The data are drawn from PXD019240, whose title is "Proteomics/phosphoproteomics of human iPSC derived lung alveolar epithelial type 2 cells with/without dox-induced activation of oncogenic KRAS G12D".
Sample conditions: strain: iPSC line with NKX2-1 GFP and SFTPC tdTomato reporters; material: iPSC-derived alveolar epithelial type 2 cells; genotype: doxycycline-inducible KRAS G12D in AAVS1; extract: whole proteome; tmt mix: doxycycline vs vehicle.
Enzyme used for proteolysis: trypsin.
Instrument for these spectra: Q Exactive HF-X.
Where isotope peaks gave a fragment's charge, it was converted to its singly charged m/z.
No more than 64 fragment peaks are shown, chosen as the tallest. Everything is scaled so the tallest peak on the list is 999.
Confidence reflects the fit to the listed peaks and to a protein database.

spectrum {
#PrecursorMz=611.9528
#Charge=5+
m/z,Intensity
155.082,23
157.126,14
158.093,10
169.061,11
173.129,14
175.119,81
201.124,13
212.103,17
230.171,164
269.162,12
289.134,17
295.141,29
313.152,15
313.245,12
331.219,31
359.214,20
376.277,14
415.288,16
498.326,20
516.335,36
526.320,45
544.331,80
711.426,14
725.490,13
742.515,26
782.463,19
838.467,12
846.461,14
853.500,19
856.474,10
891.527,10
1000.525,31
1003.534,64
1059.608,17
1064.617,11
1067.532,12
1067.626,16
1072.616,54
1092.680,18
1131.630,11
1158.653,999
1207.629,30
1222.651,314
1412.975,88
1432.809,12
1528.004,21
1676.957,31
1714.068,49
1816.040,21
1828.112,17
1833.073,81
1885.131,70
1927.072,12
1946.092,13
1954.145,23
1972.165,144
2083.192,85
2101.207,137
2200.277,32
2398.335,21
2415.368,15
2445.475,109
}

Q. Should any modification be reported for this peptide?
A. Yes, a TMT 6/10/11-plex tag on K3, a TMT 6/10/11-plex tag on K18 and a TMT 6/10/11-plex tag on K22.

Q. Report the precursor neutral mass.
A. 3054.728 Da, obtained as 5 × (m/z − 1.00728).

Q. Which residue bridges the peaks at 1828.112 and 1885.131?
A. Observed difference: 57.019. Matching residue: glycine (G). Residue mass: 57.021.

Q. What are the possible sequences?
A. EGK[+229.1629]PGGTVESGNGEDLTK[+229.1629]VPLK[+229.1629]R (99%)

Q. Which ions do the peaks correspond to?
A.
  175.119 y1
  742.515 y4
  1412.975 y8
  1528.004 y9
  1714.068 y11
  1828.112 y12
  1885.131 y13
  1972.165 y14
  2101.207 y15
  2200.277 y16
  2415.368 y19
  544.331 b3
  856.474 b7
  158.093 y1-NH3
  725.490 y4-NH3
  1954.145 y14-H2O
  2083.192 y15-H2O
  2398.335 y19-NH3
  169.061 b2-H2O
  526.320 b3-H2O
  838.467 b7-H2O
  1432.809 b22-NH3²⁺
  516.335 a3
  212.103 int(PGG)
  313.152 int(PGGT)
  230.171 cleaved tag

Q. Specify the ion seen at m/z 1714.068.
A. Peak at m/z 1714.068, assigned y11: the last 11 residues (GEDLTKVPLKR), charge 1+.

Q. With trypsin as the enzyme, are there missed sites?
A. Missed cleavages: 2; C-terminal to K18 and K22.